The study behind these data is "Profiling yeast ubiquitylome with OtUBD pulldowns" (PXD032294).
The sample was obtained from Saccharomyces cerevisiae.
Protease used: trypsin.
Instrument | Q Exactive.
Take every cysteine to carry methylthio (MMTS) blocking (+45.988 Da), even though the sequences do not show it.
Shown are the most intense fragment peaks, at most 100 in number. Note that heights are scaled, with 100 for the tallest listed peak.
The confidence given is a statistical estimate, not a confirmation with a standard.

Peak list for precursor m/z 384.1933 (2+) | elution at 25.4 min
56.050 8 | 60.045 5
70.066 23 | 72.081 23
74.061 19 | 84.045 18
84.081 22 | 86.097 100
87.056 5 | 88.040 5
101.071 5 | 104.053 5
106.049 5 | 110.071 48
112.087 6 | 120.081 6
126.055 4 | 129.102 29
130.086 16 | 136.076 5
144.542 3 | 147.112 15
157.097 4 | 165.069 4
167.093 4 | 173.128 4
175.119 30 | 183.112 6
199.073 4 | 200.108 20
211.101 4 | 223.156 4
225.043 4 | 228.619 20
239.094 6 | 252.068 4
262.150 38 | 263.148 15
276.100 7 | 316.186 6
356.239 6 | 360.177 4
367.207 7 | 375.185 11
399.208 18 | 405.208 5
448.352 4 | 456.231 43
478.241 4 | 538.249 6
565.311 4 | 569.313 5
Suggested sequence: (pyro)-QSLGHSR (99%)
Modifications: cyclisation to pyroglutamate on the N-terminus | Chemical formula: C31H50N12O11 | Calculated monoisotopic mass: 766.3722 Da | Mass error: -0.2 ppm | Intensity explained: 52% | Backbone bonds with an ion: 5 of 6 | Protein: Hornerin (HRNR, Q86YZ3) | Position in protein: 526-532 | Neutral mass: 766.372 Da | Order taken from the database: Q1-S2
Fragment matches: 60.045 [immonium S] | 84.045 [a1] | 86.097 [immonium L/I] | 101.071 [immonium Q] | 110.071 [immonium H] | 112.087 [immonium R-NH3] | 175.119 [y1] | 199.073 [b2] | 228.619 [y4 2+] | 262.150 [y2] | 375.185 [precursor-H2O 2+] | 399.208 [y3] | 456.231 [y4] | 569.313 [y5]